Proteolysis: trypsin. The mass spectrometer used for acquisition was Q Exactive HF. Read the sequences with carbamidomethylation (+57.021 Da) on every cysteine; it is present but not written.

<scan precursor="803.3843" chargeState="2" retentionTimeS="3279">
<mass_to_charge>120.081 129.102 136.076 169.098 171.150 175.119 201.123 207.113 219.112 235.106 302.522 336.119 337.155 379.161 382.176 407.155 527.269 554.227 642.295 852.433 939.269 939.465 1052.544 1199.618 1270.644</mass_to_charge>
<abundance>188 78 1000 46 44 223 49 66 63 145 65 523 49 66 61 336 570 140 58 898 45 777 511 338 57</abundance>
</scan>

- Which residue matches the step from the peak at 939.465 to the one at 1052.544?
  The gap comes to 113.079. The residue that fits is leucine or isoleucine (L/I), residue mass 113.084.

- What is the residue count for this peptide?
  Residues: 14.

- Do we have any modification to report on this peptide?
  No modification to report.

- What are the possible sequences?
  1. GDYAFLSPIDHTNR, probability 99%

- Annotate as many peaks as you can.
  120.081 (imm. F), 136.076 (imm. Y), 175.119 (y1), 201.123 (LS internal), 207.113 (YA-CO internal), 219.112 (AF internal), 235.106 (YA internal), 336.119 (b3), 379.161 (a4), 382.176 (YAF internal), 407.155 (b4), 527.269 (y4), 554.227 (b5), 642.295 (y5), 852.433 (y7), 939.465 (y8), 1052.544 (y9), 1199.618 (y10), 1270.644 (y11)